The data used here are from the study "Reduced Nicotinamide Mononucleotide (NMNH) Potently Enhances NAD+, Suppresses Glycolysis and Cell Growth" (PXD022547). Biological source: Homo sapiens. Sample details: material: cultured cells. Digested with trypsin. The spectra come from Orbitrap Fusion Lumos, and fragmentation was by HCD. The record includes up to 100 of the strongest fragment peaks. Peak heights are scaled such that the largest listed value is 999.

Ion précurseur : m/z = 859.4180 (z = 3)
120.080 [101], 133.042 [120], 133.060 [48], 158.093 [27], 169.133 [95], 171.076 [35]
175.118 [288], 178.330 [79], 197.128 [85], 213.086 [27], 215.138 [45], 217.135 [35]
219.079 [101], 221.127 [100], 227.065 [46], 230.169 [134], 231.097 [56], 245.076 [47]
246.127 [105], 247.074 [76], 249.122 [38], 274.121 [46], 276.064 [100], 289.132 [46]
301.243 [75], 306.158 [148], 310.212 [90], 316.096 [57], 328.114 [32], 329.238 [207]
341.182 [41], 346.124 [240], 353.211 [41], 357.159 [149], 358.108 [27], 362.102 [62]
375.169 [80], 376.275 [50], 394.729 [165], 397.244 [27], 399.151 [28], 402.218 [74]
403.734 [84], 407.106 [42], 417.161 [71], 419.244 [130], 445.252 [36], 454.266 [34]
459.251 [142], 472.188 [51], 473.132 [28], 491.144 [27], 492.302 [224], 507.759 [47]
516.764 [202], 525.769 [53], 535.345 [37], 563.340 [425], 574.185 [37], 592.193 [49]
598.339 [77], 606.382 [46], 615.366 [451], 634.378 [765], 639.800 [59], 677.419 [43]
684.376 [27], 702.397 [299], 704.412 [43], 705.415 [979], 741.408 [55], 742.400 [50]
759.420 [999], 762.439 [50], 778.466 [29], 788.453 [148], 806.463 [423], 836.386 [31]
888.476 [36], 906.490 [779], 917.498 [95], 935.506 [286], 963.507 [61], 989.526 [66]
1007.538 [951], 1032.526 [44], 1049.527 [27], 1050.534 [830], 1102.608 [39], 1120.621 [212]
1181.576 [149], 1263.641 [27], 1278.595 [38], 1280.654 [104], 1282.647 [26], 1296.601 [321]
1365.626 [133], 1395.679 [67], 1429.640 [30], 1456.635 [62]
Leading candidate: (+229.16)-VYAAATEDMDC(+57.02)LTFGSPVLMR, high, 99%
PTMs: a TMT 6/10/11-plex tag on the N-terminus and carbamidomethylation on C11 | Elemental formula: C109[13C]4H179N26[15N]O35S3 | Calculated mass: 2575.2324 Da | Error: -0.1 ppm | Cleavages seen: 19 of 20 | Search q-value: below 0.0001 | Protein match: Flap endonuclease 1 (FEN1, P39748) | Species: Homo sapiens | Precursor neutral mass: 2575.232 Da | Order taken from the database: P17-V18
What each peak is: 175.118 y1, 306.158 y2, 419.244 y3, 615.366 y5, 702.397 y6, 759.420 y7, 906.490 y8, 1007.538 y9, 1120.621 y10, 1280.654 y11, 1395.679 y12, 329.238 b1, 492.302 b2, 563.340 b3, 634.378 b4, 705.415 b5, 806.463 b6, 935.506 b7, 1050.534 b8, 1181.576 b9, 1296.601 b10, 1456.635 b11, 158.093 y1-NH3, 289.132 y2-NH3, 402.218 y3-NH3, 598.339 y5-NH3, 741.408 y7-H2O, 742.400 y7-NH3, 888.476 y8-H2O, 989.526 y9-H2O, 1102.608 y10-H2O, 788.453 b6-H2O, 917.498 b7-H2O, 1032.526 b8-H2O, 1278.595 b10-H2O, 301.243 a1, 535.345 a3, 606.382 a4, 677.419 a5, 778.466 a6, 169.133 int. PV-CO, 197.128 int. PV, 213.086 int. TE-H2O, 215.138 int. LT, 219.079 int. DM-CO, 221.127 int. TF-CO, 227.065 int. ED-H2O, 231.097 int. TE, 245.076 int. ED, 246.127 int. C(+57.02)L-CO, 247.074 int. DM, 249.122 int. TF, 274.121 int. C(+57.02)L, 276.064 int. DC(+57.02), 310.212 int. PVL, 328.114 int. TED-H2O, 341.182 int. GSPV, 346.124 int. TED, 357.159 int. C(+57.02)LT-H2O, 362.102 int. DMD, 375.169 int. C(+57.02)LT, 397.244 int. SPVL, 407.106 int. MDC(+57.02), 417.161 int. ATED, 491.144 int. EDMD, 120.080 imm(F), 133.042 imm(C(cam)), 230.169 intact tag